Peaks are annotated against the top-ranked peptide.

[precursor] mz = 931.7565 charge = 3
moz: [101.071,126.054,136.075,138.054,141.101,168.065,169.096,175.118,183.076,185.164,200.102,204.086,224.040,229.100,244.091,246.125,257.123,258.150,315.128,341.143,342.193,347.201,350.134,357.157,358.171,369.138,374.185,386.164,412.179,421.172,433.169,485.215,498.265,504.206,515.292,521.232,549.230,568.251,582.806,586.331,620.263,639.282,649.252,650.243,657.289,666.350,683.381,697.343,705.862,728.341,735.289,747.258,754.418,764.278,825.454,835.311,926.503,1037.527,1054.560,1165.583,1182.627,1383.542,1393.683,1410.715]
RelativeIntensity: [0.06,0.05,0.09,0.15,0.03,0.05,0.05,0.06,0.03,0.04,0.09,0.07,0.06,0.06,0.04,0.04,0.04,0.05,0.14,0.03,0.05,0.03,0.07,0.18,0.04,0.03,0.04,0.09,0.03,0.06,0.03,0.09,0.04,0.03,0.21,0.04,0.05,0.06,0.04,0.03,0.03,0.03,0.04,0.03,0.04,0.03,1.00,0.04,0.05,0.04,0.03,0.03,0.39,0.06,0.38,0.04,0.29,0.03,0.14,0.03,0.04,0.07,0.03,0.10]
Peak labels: y(1) (175.118); y(3) (347.201); y(5) (515.292); y(5)++ (258.150); y(6) (586.331); y(7) (683.381); y(7)++ (342.193); y(8) (754.418); y(9) (825.454); y(10) (926.503); y(11) (1054.560); y(12) (1182.627); y(14) (1410.715); y(14)++ (705.862); b(2) (200.102); b(3) (315.128); b(4) (386.164); b(5) (549.230); b(6) (620.263); b(7) (735.289); b(13) (1383.542); y(5)-NH3 (498.265); y(7)-NH3 (666.350); y(11)-NH3 (1037.527); y(12)-NH3 (1165.583); y(12)-H2O++ (582.806); y(14)-NH3 (1393.683); y(14)-NH3++ (697.343); b(2)-NH3 (183.076); b(4)-NH3 (369.138); a(4) (358.171); a(5) (521.232); internal AP-CO (141.101); internal AP (169.096); internal PM (229.100); internal QD (244.091); internal QQ (257.123); internal DAY (350.134); internal PMQ (357.157); internal DAYA (421.172); internal PMQQ (485.215); imm(Q) (101.071); imm(Y) (136.075)
ID: AQDAYADGYQDNAPMQQTAAPAPAATR [99%]
Chemical formula: C117H177N35O43S
Theoretical neutral mass: 2792.2460 Da
Precursor mass error: +0.6 ppm
Neutral mass: 2792.248 Da
Order not fixed by the main ion series: A1-Q2, G8-A13, P14-M15, P23-A24, A25-T26

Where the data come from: The sample was digested using trypsin. MS used: Q Exactive HF.